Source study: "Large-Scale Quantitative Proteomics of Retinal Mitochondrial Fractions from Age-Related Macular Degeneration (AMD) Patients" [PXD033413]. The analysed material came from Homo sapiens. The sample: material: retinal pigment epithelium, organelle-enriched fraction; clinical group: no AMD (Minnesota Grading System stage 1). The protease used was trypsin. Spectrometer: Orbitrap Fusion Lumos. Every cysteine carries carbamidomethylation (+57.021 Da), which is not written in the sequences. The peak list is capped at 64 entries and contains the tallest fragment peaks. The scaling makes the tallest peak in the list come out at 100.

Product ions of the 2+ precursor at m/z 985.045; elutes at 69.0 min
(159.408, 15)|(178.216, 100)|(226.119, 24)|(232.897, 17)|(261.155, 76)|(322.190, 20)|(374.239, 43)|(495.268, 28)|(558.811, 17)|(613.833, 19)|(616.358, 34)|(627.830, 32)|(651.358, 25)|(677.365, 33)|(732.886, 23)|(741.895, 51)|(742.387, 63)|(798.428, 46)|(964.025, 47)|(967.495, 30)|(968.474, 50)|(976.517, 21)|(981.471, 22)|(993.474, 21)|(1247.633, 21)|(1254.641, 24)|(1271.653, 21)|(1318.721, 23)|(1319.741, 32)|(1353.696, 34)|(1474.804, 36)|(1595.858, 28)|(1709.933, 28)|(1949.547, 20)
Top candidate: KTQHGVLSQQFVELINK
Certainty: 90%
Chemical formula: C88H145N25O26
Calculated monoisotopic mass: 1968.0793 Da
Intensity explained: 46%
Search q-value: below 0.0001
Species: Homo sapiens
Observed mass: 1968.075 Da
Order taken from the database: K1-H4, G5-V6, L7-F11, N16-K17
Peak assignments:
- y2+, 261.155
- y3+, 374.239
- b4+, 495.268
- y5+, 616.358
- b11++, 627.830
- b6+, 651.358
- b12++, 677.365
- b13-H2O++, 732.886
- b13++, 741.895
- b14++, 798.428
- prec-NH3++, 976.517
- b11+, 1254.641
- y11+, 1318.721
- y13+, 1474.804
- b14+, 1595.858